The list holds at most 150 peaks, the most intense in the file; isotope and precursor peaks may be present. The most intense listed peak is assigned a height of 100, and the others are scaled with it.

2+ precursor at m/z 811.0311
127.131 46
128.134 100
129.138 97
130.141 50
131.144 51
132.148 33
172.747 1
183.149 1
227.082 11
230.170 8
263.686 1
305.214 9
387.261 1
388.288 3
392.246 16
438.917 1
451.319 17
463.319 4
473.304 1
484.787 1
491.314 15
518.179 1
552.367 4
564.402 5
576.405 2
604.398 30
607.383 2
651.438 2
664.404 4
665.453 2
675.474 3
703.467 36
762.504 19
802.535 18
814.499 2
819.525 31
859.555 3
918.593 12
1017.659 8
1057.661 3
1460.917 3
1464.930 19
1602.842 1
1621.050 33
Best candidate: [TMTpro]-SVIVVGPTLK[TMTpro], probability 99%
Modifications: a TMTpro tag on the N-terminus and a TMTpro tag on K10
Theoretical neutral mass: 1620.0471 Da
Mass error: +0.3 ppm
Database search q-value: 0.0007
Ion assignments: 127.131: reporter ion; 128.134: reporter ion; 129.138: reporter ion; 130.141: reporter ion; 131.144: reporter ion; 132.148: reporter ion; 305.214: intact tag; 392.246: b1; 451.319: y1; 463.319: a2; 473.304: b2-H2O; 491.314: b2; 564.402: y2; 576.405: a3; 604.398: b3; 665.453: y3; 675.474: a4; 703.467: b4; 762.504: y4; 802.535: b5; 819.525: y5; 859.555: b6; 918.593: y6; 1017.659: y7; 1057.661: b8; 1621.050: precursor

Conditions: The proteins had been digested by trypsin. Measured on Orbitrap Exploris 480. The software merged each recognised isotope cluster into one peak at charge 1.